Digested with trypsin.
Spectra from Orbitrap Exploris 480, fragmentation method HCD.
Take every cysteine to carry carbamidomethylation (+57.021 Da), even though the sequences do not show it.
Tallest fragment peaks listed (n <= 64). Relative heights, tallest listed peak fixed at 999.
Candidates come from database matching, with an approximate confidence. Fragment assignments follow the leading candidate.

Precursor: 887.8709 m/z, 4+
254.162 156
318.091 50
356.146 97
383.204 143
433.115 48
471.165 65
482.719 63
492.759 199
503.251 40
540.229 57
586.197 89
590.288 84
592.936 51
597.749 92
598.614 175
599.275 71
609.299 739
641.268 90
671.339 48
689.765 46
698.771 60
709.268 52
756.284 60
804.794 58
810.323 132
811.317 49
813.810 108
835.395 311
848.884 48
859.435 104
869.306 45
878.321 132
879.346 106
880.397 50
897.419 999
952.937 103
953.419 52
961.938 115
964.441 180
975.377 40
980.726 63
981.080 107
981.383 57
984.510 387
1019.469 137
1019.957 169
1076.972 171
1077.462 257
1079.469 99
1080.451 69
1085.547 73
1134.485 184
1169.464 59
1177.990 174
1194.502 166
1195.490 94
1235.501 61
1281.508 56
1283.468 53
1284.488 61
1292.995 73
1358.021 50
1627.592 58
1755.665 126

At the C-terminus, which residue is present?
It is arginine (R).

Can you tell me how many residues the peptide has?
The peptide is 32 residues long.

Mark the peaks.
y5 (503.251), y6 (590.288), y10 (984.510), y10++ (492.759), y11 (1085.547), y16++ (848.884), y17++ (897.419), y17+++ (598.614), y18++ (961.938), y19++ (1019.469), y20++ (1076.972), y21++ (1134.485), y22++ (1177.990), y23++ (1235.501), y27+++ (980.726), b2 (254.162), b3 (383.204), b5 (609.299), b7 (835.395), b8 (964.441), b8++ (482.719), b9 (1079.469), b9++ (540.229), b10 (1194.502), b10++ (597.749), b11 (1281.508), b11++ (641.268), b12++ (698.771), b13++ (756.284), b14++ (813.810), b15 (1755.665), b15++ (878.321), y18-H2O++ (952.937), y18-NH3++ (953.419), y22-NH3++ (1169.464), y24-NH3++ (1284.488), b12-H2O++ (689.765), b14-H2O++ (804.794), b15-H2O++ (869.306), int(DDS) (318.091), int(EPE) (356.146), int(PEEDD) (586.197)

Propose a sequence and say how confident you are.
RPEPEPEEDDSDDDEPEESEHTPPSLSAADAR
P(correct): 0.98

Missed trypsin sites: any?
The peptide contains none.

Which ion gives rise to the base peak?
The peak at m/z 897.419 is y17++: the last 17 residues (PEESEHTPPSLSAADAR), charge 2+.

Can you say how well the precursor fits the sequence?
The theoretical m/z is 887.8727, which gives an error of -2.1 ppm.

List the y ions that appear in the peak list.
y5, y6, y10, y11, y16, y17, y18, y19, y20, y21, y22, y23 and y27.